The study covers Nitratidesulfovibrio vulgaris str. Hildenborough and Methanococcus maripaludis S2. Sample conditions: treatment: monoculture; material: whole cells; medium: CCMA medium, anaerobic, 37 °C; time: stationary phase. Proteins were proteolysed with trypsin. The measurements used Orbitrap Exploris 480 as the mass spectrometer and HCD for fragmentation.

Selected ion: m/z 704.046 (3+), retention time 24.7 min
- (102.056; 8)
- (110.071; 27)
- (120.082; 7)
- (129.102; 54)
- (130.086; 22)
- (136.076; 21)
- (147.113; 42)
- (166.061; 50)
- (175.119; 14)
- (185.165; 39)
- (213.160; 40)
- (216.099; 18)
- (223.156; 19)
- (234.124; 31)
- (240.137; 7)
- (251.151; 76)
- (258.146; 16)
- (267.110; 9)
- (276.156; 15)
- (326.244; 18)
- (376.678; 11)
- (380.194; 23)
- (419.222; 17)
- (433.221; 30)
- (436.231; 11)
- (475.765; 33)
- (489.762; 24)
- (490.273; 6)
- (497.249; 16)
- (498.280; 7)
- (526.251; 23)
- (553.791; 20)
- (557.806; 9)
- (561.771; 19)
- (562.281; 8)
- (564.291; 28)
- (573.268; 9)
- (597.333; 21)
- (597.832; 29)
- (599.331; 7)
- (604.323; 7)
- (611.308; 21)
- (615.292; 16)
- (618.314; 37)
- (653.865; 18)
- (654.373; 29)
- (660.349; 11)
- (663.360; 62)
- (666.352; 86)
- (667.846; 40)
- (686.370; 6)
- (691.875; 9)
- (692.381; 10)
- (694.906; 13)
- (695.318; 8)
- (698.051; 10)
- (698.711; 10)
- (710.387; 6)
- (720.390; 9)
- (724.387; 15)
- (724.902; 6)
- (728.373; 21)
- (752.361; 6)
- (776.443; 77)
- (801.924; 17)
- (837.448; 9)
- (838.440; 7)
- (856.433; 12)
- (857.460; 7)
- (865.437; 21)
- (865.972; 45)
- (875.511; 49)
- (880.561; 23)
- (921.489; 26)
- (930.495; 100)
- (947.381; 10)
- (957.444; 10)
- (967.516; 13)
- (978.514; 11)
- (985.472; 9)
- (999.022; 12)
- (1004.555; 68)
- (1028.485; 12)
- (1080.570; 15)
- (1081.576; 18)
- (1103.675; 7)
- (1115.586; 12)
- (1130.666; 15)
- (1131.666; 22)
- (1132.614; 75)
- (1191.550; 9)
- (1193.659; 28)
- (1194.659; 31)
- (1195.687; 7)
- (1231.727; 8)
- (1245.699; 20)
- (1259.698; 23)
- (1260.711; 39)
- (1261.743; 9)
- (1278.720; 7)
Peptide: IHEKYGHIQEVIVQNFR
Estimated confidence: almost certain, 99%
PTMs: none
Calculated mass: 2109.1120 Da
Explained intensity: 52%
Backbone bonds with an ion: 15 of 16
Source protein: 7,8-didemethyl-8-hydroxy-5-deazariboflavin synthase (cofG, Q6LYV9)
Measured neutral mass: 2109.116 Da
Order not shown by the fragments: N15-F16
Peak annotations:
y1: 175.119
y3: 436.231
y4: 564.291
y5: 663.360
y6: 776.443
y7: 875.511
y8: 1004.555
y9: 1132.614
y10: 1245.699
y12(2+): 720.390
y13(2+): 801.924
y14(2+): 865.972
y15(2+): 930.495
y16(2+): 999.022
y16(3+): 666.352
b2: 251.151
b3: 380.194
b6: 728.373
b7: 865.437
b7(2+): 433.221
b8: 978.514
b8(2+): 489.762
b9(2+): 553.791
b10(2+): 618.314
b11(2+): 667.846
b12(2+): 724.387
y9-NH3: 1115.586
y9-H2O(2+): 557.806
y14-NH3(2+): 857.460
y15-H2O(2+): 921.489
b4-H2O: 490.273
a2: 223.156
EK internal: 258.146
HE internal: 267.110
imm E: 102.056
imm H: 110.071
imm F: 120.082
imm Y: 136.076
Further peaks fit a co-eluting peptide: VLLIIRGDSYEK, charge 2, m/z 703.40; its peaks: y1 147.113, b2 213.160, y2 276.156, b3 326.244, y4 526.251, b8 880.561, y9 1080.570, b10 1130.666, y10 1193.659, b11 1259.698